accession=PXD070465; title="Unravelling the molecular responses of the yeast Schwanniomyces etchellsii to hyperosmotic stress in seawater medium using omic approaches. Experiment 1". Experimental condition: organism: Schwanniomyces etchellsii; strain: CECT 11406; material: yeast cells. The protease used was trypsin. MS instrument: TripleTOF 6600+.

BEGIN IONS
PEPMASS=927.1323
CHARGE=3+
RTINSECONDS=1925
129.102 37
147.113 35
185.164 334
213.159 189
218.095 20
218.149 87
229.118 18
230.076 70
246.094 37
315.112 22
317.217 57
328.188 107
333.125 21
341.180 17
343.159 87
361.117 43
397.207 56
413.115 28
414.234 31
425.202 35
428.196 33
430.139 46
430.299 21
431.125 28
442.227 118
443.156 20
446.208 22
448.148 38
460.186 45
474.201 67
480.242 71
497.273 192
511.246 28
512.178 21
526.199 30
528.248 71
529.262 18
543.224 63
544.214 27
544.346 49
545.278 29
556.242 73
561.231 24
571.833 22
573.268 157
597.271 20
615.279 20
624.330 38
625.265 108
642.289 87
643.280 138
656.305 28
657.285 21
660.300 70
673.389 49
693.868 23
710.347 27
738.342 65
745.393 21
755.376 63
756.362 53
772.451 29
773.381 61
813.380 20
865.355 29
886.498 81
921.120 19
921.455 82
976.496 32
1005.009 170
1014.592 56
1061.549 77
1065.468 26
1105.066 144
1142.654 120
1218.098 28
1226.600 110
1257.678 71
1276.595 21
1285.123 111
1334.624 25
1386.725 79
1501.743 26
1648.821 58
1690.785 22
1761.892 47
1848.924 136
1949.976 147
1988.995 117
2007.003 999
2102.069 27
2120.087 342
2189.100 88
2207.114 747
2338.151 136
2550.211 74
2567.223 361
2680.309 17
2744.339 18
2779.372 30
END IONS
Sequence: VLDNMSIGTSLFDEDGAKNVENLVAK, confident
Mods: none | Formula: C119H195N31O43S | Theoretical neutral mass: 2778.3746 Da | Mass error: +0.2 ppm | Share of listed intensity explained: 77% | Cleavages seen: 24 of 25 | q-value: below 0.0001 | Measured neutral mass: 2778.375 Da | Order not fixed by the main ion series: G16-A17
What each peak is:
147.113  y1
218.149  y2
317.217  y3
430.299  y4
544.346  y5
673.389  y6
772.451  y7
886.498  y8
1014.592  y9
1142.654  y11
571.833  y11^2
1257.678  y12
1386.725  y13
693.868  y13^2
1501.743  y14
1648.821  y15
1761.892  y16
1848.924  y17
1949.976  y18
2007.003  y19
2120.087  y20
2207.114  y21
2338.151  y22
1226.600  y23^2
2567.223  y24
2680.309  y25
213.159  b2
328.188  b3
442.227  b4
573.268  b5
660.300  b6
773.381  b7
129.102  y1-H2O
1988.995  y19-H2O
2102.069  y20-H2O
2189.100  y21-H2O
1218.098  y23-NH3^2
2550.211  y24-NH3
425.202  b4-NH3
556.242  b5-NH3
642.289  b6-H2O
643.280  b6-NH3
755.376  b7-H2O
756.362  b7-NH3
813.380  b8-NH3
185.164  a2
414.234  a4
745.393  a7
921.120  p-H2O^3
921.455  p-NH3^3
2779.372  p
229.118  LD internal
230.076  DN internal
315.112  NMS-H2O internal
333.125  NMS internal
343.159  LDN internal
361.117  DNM internal
446.208  NMSI internal
448.148  DNMS internal
474.201  LDNM internal